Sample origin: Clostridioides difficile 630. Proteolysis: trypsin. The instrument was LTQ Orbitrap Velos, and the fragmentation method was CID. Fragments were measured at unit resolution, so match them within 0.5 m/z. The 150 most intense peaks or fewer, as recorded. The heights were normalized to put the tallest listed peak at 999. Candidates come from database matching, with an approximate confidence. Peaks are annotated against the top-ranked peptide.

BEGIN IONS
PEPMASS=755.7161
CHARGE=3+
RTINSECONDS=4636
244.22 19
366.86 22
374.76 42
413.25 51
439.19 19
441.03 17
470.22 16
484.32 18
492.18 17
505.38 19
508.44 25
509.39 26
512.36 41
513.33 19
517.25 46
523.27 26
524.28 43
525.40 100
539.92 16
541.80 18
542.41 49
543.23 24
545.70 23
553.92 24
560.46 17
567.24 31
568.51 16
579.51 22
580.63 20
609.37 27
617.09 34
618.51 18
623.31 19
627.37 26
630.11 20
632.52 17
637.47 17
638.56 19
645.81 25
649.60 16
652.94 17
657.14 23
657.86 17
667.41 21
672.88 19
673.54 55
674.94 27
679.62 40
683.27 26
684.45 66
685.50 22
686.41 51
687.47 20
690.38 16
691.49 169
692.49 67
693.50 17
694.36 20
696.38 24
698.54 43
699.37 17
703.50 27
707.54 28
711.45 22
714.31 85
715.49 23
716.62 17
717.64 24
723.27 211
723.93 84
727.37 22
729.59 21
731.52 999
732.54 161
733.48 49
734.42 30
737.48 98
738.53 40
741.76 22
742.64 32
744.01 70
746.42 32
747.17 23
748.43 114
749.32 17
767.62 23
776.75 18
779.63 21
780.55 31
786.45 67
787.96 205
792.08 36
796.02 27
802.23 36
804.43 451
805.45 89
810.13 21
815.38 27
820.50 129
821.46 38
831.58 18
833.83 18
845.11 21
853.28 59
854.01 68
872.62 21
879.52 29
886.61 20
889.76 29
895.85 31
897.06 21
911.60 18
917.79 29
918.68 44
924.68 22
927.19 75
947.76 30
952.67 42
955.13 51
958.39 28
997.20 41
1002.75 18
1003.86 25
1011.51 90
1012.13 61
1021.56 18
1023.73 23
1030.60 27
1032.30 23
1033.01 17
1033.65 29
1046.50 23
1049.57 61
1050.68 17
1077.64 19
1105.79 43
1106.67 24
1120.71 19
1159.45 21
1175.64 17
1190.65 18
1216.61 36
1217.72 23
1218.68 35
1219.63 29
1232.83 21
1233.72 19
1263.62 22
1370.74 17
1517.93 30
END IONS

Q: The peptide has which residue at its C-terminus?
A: K, that is, lysine.

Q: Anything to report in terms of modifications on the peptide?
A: Yes. Present: oxidation on M16.

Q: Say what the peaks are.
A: {"748.43": "y6", "1049.57": "y9 +PGF", "525.40": "y9(2+)", "553.92": "y10(2+) +G", "731.52": "y13(2+) +PEE", "787.96": "y14(2+) +I", "413.25": "b4", "691.49": "b6 +FM", "804.43": "b7 +I", "1030.60": "b9 +PE", "1216.61": "b11 +EG", "1011.51": "b18(2+)", "786.45": "b7-H2O", "692.49": "b6 iso1", "749.32": "y6 iso1", "805.45": "b7 iso1", "1050.68": "y9 iso1", "1217.72": "b11 iso1"}

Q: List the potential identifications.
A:
* ELGLFMIPEEGPGFPM[Oxidation]FLPK - secure

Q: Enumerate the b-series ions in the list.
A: b4, b6, b7, b9, b11 and b18.

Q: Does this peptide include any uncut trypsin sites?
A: No site was missed.

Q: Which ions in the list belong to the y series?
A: y6, y9, y10, y13 and y14.